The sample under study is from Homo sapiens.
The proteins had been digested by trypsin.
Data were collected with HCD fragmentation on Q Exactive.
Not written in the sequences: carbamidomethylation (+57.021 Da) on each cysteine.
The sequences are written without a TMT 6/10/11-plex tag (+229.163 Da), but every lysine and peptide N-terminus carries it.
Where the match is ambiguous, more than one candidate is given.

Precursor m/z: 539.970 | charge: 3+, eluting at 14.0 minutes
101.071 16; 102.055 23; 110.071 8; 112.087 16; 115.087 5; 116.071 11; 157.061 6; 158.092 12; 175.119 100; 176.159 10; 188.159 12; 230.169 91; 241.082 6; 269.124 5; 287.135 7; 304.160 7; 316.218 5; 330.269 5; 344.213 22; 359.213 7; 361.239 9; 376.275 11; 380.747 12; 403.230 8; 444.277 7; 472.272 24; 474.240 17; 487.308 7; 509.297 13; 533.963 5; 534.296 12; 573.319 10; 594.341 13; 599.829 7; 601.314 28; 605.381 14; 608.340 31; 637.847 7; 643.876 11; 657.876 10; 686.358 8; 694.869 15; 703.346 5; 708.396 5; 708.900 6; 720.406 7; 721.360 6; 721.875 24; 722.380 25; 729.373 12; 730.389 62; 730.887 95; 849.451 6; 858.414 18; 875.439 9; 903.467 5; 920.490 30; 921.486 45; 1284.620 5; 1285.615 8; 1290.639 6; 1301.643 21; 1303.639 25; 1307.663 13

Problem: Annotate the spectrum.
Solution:
175.119 → y1
304.160 → y2
403.230 → y3
380.747 → y4++
509.297 → y6++
637.847 → y8++
344.213 → b1
472.272 → b2
601.314 → b3
729.373 → b4
858.414 → b5
608.340 → b6++
657.876 → b7++
158.092 → y1-NH3
287.135 → y2-NH3
599.829 → b6-NH3++
316.218 → a1
444.277 → a2
573.319 → a3
533.963 → precursor-H2O+++
534.296 → precursor-NH3+++
101.071 → Imm-Q
102.055 → Imm-E
112.087 → Imm-R-NH3
230.169 → cleaved tag

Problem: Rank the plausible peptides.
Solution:
* NQEQEKVER	very strong